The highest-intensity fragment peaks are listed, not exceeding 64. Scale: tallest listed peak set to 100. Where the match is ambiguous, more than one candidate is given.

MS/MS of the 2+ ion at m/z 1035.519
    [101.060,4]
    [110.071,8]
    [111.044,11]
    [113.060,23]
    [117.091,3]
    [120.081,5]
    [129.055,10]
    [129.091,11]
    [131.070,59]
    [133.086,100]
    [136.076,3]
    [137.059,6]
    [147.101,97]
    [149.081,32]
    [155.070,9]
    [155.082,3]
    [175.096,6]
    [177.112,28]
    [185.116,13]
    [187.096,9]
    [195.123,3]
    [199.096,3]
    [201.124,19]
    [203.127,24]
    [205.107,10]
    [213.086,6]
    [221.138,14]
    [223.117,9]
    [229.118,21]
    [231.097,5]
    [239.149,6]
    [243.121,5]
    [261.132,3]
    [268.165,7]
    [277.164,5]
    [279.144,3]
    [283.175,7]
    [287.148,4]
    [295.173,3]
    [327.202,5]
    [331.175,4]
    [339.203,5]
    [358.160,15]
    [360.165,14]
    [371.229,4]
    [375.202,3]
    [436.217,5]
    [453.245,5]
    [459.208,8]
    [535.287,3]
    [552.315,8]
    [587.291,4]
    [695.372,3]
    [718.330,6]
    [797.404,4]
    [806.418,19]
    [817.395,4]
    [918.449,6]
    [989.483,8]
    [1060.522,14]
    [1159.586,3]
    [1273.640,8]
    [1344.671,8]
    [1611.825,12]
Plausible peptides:
1. DLETPGLANVAATVMNLHGF | 0.50
2. DIETPGLANVAATVMNLHGF | 0.50
Neutral mass: 2069.023 Da
Matched peaks, taking the likeliest candidate:
mz,ion
360.165,y3
587.291,y5
718.330,y6
817.395,y7
918.449,y8
989.483,y9
1060.522,y10
1159.586,y11
1273.640,y12
1344.671,y13
1611.825,y16
806.418,y16++
229.118,b2
358.160,b3
459.208,b4
797.404,b8
201.124,a2
268.165,internal PGL
339.203,internal PGLA
453.245,internal PGLAN
552.315,internal PGLANV
110.071,Imm-H
120.081,Imm-F

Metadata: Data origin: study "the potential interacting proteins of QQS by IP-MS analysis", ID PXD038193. Organism of origin: Arabidopsis thaliana. Recorded for this sample: material: anthers; time: flower stage 12-15; genotype: wild type; extract: anti-FLAG immunoprecipitation. Peptides were produced with trypsin as the protease. These are HCD spectra acquired on LTQ.